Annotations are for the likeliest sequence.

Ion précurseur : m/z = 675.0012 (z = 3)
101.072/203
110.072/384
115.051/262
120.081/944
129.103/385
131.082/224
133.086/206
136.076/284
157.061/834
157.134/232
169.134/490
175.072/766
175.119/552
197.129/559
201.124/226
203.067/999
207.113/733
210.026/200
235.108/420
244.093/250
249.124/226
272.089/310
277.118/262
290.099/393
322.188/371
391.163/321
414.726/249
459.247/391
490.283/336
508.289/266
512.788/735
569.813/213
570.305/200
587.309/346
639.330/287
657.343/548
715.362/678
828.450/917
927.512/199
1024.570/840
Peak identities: [(175.119, "y1"), (322.188, "y2"), (459.247, "y3"), (587.309, "y4"), (715.362, "y5"), (828.450, "y6"), (414.726, "y6++"), (927.512, "y7"), (1024.570, "y8"), (512.788, "y8++"), (569.813, "y9++"), (169.134, "internal PV-CO"), (175.072, "internal SD-CO"), (197.129, "internal PV"), (203.067, "internal SD"), (207.113, "internal SF-CO"), (235.108, "internal SF"), (244.093, "internal EN"), (249.124, "internal FE-CO"), (272.089, "internal SDS-H2O"), (277.118, "internal FE"), (290.099, "internal SDS"), (391.163, "internal FEN"), (101.072, "imm Q"), (110.072, "imm H"), (120.081, "imm F"), (136.076, "imm Y")]
Matches:
  YRSDSFENPVLQQHFR: 0.99
Chemical formula: C90H131N27O27
Precursor mass error: +5.4 ppm
Intensity explained: 76%
Source protein: X-ray repair cross-complementing protein 6 (XRCC6, P12956)
Position in protein: 473-488
Precursor neutral mass: 2021.982 Da

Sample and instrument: Sample organism: Homo sapiens. Conditions of this sample: material: colon tissue; method: LC-MS/MS, Q Exactive HF. MS2 fragmentation method: HCD.